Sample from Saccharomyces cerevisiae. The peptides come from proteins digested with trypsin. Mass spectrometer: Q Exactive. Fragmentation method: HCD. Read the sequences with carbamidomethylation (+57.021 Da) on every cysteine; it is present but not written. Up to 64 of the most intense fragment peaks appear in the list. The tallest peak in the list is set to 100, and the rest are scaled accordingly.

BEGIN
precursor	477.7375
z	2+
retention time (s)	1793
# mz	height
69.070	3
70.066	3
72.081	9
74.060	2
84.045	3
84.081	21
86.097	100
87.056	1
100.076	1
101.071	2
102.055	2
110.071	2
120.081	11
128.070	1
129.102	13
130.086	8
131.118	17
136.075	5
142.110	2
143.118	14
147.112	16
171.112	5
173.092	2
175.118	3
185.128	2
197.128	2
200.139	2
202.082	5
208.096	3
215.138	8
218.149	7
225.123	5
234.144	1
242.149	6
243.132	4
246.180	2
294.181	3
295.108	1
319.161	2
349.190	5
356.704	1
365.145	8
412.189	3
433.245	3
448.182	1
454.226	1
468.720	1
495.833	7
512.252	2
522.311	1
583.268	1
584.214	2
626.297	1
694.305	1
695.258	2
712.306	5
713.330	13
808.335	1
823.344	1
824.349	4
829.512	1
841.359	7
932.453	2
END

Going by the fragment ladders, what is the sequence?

The uncharged mass of the precursor at m/z 477.7375 (2+) is 953.460 Da.

y series | from C-terminus | start H2O + H+ (19.018):
y1 147.112: +128.094 = K
y2 218.149: +71.037 = A
y3 349.190: +131.041 = M
y4 512.252: +163.062 = Y
y5 626.297: +114.045 = N
y6 713.330: +87.033 = S
Subtracting the last y ion from MH+: 241.14 = a gap (could be L/I + Q, in either order)

Combined: [241.14 Da]SNYMAK. These steps give only the mass of each gap.

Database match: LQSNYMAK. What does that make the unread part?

241.14 Da is LQ, whose residues add up to 241.143.
Peptide mass: 953.464 Da (calculated).

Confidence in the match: high, 99%
Annotation: 84.045 imm Q-NH3; 84.081 imm K-NH3; 86.097 imm L/I; 87.056 imm N; 101.071 imm Q; 129.102 y(1)-H2O; 130.086 y(1)-NH3; 136.075 imm Y; 147.112 y(1); 200.139 y(2)-H2O; 202.082 internal SN; 218.149 y(2); 225.123 b(2)-NH3; 242.149 b(2); 295.108 internal YM; 349.190 y(3); 365.145 internal SNY; 412.189 y(7)-H2O^2; 512.252 y(4); 626.297 y(5); 713.330 y(6)